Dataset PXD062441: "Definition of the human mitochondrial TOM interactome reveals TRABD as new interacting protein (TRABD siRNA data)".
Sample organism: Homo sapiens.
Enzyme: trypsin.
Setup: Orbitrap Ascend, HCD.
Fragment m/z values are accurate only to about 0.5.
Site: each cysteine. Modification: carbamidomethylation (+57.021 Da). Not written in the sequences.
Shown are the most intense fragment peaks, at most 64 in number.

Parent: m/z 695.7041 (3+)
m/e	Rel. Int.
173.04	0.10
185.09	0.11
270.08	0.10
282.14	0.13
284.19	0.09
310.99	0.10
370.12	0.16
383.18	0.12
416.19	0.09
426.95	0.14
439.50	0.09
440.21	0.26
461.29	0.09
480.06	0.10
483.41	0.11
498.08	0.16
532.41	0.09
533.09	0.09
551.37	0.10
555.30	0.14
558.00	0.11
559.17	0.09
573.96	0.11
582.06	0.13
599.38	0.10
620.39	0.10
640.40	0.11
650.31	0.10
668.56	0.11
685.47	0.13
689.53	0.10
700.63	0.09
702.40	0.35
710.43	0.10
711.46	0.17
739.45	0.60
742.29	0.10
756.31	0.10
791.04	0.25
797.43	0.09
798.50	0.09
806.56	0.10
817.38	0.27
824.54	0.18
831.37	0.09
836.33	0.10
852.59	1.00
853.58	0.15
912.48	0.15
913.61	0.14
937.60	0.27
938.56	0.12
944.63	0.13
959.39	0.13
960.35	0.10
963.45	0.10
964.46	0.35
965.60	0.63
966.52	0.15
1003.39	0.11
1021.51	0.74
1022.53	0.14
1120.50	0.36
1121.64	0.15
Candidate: R(+10.01)PFGISALIVGFDFDGTPR(+10.01)
ID confidence: 99%
Modifications: a heavy SILAC label on R1 and a heavy SILAC label on R19
Elemental formula: C84[13C]12H145N17[15N]8O26
Error: -2.6 ppm
Explained intensity: 46%
Backbone bonds with an ion: 11 of 18
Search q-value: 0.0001
Protein: Proteasome subunit alpha type-7 (PSMA7, O14818)
Location: 125-143
Species: Homo sapiens
Order not fixed by the main ion series: R1-A7, G16-T17
Labelled peaks:
185.09  y1
282.14  y2
383.18  y3 or a3
426.95  b8 2+
440.21  y4
483.41  b9 2+
533.09  b10 2+
555.30  y5
640.40  a6
702.40  y6
711.46  a7
739.45  b7
817.38  y7
824.54  a8
964.46  y8
965.60  b9
966.52  b9 iso1
1021.51  y9
1022.53  y9 iso1
1120.50  y10